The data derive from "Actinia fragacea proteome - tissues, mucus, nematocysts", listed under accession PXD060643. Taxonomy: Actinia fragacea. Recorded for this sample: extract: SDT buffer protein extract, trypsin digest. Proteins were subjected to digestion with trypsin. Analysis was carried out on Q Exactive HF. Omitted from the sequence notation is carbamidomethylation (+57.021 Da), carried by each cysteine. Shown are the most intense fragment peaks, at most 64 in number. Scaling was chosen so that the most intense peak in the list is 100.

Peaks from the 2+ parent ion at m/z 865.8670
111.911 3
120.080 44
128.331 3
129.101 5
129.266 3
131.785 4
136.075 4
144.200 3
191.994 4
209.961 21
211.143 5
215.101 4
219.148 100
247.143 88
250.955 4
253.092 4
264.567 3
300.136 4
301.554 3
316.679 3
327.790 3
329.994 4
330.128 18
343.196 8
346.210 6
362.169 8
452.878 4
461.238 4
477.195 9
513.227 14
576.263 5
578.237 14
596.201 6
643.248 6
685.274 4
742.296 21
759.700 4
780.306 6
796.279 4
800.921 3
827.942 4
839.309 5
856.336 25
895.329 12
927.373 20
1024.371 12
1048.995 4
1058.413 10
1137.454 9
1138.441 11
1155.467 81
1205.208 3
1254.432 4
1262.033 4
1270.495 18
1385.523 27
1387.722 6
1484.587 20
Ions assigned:
imm(F) 120.080
internal-VD 215.101
a2 219.148
b2 247.143
internal-DH 253.092
internal-PMA 300.136
internal-VDD 330.128
b3 346.210
internal-FVD 362.169
b4 461.238
internal-FVDD 477.195
y4 513.227
b5 576.263
y11++ 578.237
y6 685.274
y7 742.296
y8-NH3 839.309
y8 856.336
y9 927.373
y10 1058.413
y11-H2O 1137.454
y11-NH3 1138.441
y11 1155.467
y12 1270.495
y13 1385.523
y14 1484.587
Proposed peptide: VFVDDPMANGGDHDEL - secure
Mods: none
Elemental formula: C73H107N19O28S
Theoretical neutral mass: 1729.7254 Da
Backbone bonds with an ion: 10 of 15
From protein: Reticulocalbin-2-like (LOC116288785, A0A6P8HFX3)
Residues: 355-370
Order taken from the database: V1-F2, G11-D12, H13-L16